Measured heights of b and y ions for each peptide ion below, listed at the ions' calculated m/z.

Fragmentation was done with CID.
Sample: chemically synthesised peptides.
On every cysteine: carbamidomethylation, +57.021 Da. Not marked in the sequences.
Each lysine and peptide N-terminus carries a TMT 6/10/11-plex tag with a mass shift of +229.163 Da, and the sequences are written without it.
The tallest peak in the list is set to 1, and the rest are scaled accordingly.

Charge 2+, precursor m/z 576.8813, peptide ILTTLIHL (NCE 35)
<pre>
mz 884.602 abund 1.00 (b6)
mz 810.508 abund 0.04 (y7)
mz 771.518 abund 0.15 (b5)
mz 658.434 abund 0.03 (b4)
mz 596.377 abund 0.19 (y5)
mz 557.386 abund 0.35 (b3)
mz 511.334 abund 0.77 (b7(2+))
mz 456.338 abund 0.02 (b2)
mz 382.245 abund 0.02 (y3)
mz 343.254 abund 0.04 (b1)
mz 269.161 abund 0.32 (y2)
</pre>

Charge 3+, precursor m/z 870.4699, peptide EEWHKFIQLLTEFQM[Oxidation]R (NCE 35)
<pre>
mz 1181.598 abund 0.40 (y9)
mz 1061.577 abund 0.40 (y14(2+))
mz 1053.540 abund 0.20 (y8)
mz 1007.064 abund 0.60 (b12(2+))
mz 940.456 abund 0.20 (y7)
mz 892.019 abund 0.60 (b10(2+))
mz 835.477 abund 1.00 (b9(2+))
mz 827.372 abund 0.40 (y6)
mz 811.394 abund 0.20 (b4)
mz 778.935 abund 0.80 (b8(2+))
mz 714.906 abund 0.80 (b7(2+))
mz 658.364 abund 0.60 (b6(2+))
mz 597.281 abund 0.20 (y4)
mz 584.829 abund 0.60 (b5(2+))
mz 488.255 abund 0.20 (b2)
</pre>

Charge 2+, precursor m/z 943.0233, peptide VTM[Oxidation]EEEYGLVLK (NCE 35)
<pre>
mz 1556.808 abund 0.35 (y11)
mz 1509.771 abund 0.36 (b11)
mz 1455.760 abund 0.11 (y10)
mz 1396.687 abund 0.46 (b10)
mz 1308.725 abund 0.16 (y9)
mz 1297.618 abund 0.36 (b9)
mz 1184.534 abund 0.18 (b8)
mz 1179.682 abund 0.30 (y8)
mz 1127.513 abund 0.29 (b7)
mz 1050.640 abund 0.40 (y7)
mz 964.449 abund 0.35 (b6)
mz 921.597 abund 0.78 (y6)
mz 835.407 abund 0.23 (b5)
mz 758.534 abund 0.63 (y5)
mz 706.364 abund 0.20 (b4)
mz 701.512 abund 0.15 (y4)
mz 590.345 abund 0.02 (y8(2+))
mz 588.428 abund 0.62 (y3)
mz 577.322 abund 0.08 (b3)
mz 489.360 abund 1.00 (y2)
mz 430.286 abund 0.15 (b2)
mz 376.276 abund 0.74 (y1)
mz 329.239 abund 0.30 (b1)
</pre>

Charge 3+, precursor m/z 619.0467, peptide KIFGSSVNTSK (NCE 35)
<pre>
mz 1291.777 abund 0.02 (b8)
mz 1268.705 abund 0.03 (y10)
mz 1177.734 abund 0.06 (b7)
mz 1155.621 abund 0.08 (y9)
mz 1078.666 abund 0.09 (b6)
mz 1008.552 abund 0.15 (y8)
mz 991.634 abund 0.05 (b5)
mz 951.531 abund 0.08 (y7)
mz 904.602 abund 0.05 (b4)
mz 864.499 abund 0.17 (y6)
mz 847.581 abund 0.08 (b3)
mz 777.467 abund 0.20 (y5)
mz 740.432 abund 0.18 (b10(2+))
mz 700.512 abund 0.09 (b2)
mz 696.916 abund 0.39 (b9(2+))
mz 678.398 abund 1.00 (y4)
mz 646.392 abund 0.98 (b8(2+))
mz 634.856 abund 0.08 (y10(2+))
mz 589.371 abund 0.97 (b7(2+))
mz 587.428 abund 0.26 (b1)
mz 578.314 abund 0.05 (y9(2+))
mz 564.355 abund 0.47 (y3)
mz 539.837 abund 0.97 (b6(2+))
mz 496.321 abund 0.33 (b5(2+))
mz 476.269 abund 0.03 (y7(2+))
mz 463.308 abund 0.55 (y2)
mz 452.805 abund 0.18 (b4(2+))
mz 424.294 abund 0.35 (b3(2+))
mz 376.276 abund 0.41 (y1)
mz 350.760 abund 0.26 (b2(2+))
mz 294.218 abund 0.17 (b1(2+))
mz 282.681 abund 0.02 (y3(2+))
</pre>

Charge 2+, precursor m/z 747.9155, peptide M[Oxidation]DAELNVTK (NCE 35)
<pre>
mz 1003.599 abund 1.00 (y7)
mz 803.519 abund 0.33 (y5)
mz 690.435 abund 0.33 (y4)
mz 477.323 abund 0.33 (y2)
</pre>